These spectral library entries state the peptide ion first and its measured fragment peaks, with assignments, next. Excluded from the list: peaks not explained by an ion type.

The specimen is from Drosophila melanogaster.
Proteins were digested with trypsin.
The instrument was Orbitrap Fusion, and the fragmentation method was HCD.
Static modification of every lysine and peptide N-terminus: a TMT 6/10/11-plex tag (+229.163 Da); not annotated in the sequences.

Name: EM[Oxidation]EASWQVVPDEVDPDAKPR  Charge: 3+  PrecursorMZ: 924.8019
159.091	46	imm W
175.119	6	y1
213.086	8	int(PD)
230.170	31	whole tag
272.171	7	y2
274.118	7	int(SW)
315.144	12	int(WQ)
331.217	6	a1
342.128	10	int(PDE)
350.736	33	y4^2
359.212	9	b1
429.301	8	int(AK)
456.776	70	y6^2
556.224	6	int(PDEVD)
571.291	9	b3-CH4SO
628.344	6	y9^2
635.289	14	b3
641.381	10	int(PDAK)
642.328	12	b4-CH4SO
683.439	5	y4-NH3
700.465	50	y4
706.326	29	b4
729.360	28	b5-CH4SO
734.384	16	y11^2
734.886	18	y11^2+i
775.348	15	b5-H2O
793.358	58	b5
895.518	9	y6-NH3
912.544	100	y6
915.439	12	b6-CH4SO
951.441	5	a6
961.426	6	b6-H2O
979.438	20	b6
1027.572	8	y7
1043.496	26	b7-CH4SO
1107.495	26	b7
1142.565	16	b8-CH4SO
1206.561	10	b8
1241.633	8	b9-CH4SO
1255.684	7	y9
1467.760	40	y11
1468.763	41	y11+i
Assignment confidence: 0.99

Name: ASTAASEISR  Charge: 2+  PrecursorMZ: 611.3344
158.092	19	y1-NH3
175.119	74	y1
199.071	5	int(SE-H2O)
217.082	8	int(SE)
230.170	78	whole tag
245.124	35	y2-NH3
262.151	13	y2
273.212	31	a1
301.207	39	b1
331.161	4	int(STAA)
358.208	10	y3-NH3
360.244	8	a2
375.235	45	y3
388.239	20	b2
461.292	7	a3
471.277	4	b3-H2O
489.287	22	b3
504.277	5	y4
532.330	7	a4
560.324	44	b4
591.310	9	y5
602.331	46	prec-H2O^2
603.367	5	a5
631.361	51	b5
662.347	13	y6
690.399	6	a6
700.383	23	b6-H2O
718.394	42	b6
733.385	17	y7
819.442	20	a7
829.426	20	b7-H2O
834.433	16	y8
847.437	100	b7
903.454	4	y9-H2O
921.465	43	y9
960.521	16	b8
1047.554	5	b9
Assignment confidence: 0.99

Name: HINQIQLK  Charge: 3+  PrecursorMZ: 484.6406
184.118	5	b1^2
214.155	5	int(QI-CO)
228.134	3	int(IN)
230.170	47	whole tag
240.660	4	b2^2
242.149	4	int(QI)
243.108	6	int(NQ)
288.676	3	b3-H2O^2
297.681	64	b3^2
339.233	14	a1
353.197	17	b4-NH3^2
361.710	53	b4^2
367.228	100	b1
376.275	85	y1
418.252	2	b5^2
452.317	7	a2
480.312	47	b2
489.358	81	y2
566.360	7	a3
594.355	74	b3
599.407	11	y3-H2O
600.390	45	y3-NH3
617.417	83	y3
694.418	16	a4
705.386	6	b4-NH3
722.413	50	b4
730.501	14	y4
807.502	3	a5
835.497	7	b5
841.533	4	y5-NH3
Assignment confidence: 0.99

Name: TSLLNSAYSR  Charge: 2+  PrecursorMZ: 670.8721
136.075	47	imm Y
158.092	21	y1-NH3
175.119	60	y1
184.071	6	int(NS-H2O)
202.082	7	int(NS)
230.170	100	whole tag
245.124	33	y2-NH3
251.102	8	int(YS)
262.150	12	y2
273.119	7	int(NSA)
303.222	24	a1
331.217	30	b1
390.254	9	a2
400.238	6	b2-H2O
408.186	23	y3-NH3
418.249	37	b2
425.213	8	y3
496.250	14	y4
503.338	19	a3
513.322	7	b3-H2O
531.332	65	b3
583.282	16	y5
616.422	7	a4
644.416	66	b4
661.865	38	prec-H2O^2
680.297	12	y6-NH3
697.325	24	y6
758.459	44	b5
810.409	31	y7
817.496	10	a6
827.481	19	b6-H2O
845.491	43	b6
888.533	13	a7
898.518	14	b7-H2O
899.503	6	b7-NH3
916.528	50	b7
923.493	19	y8
1010.524	58	y9
1051.597	6	a8
1079.590	12	b8
Assignment confidence: 0.99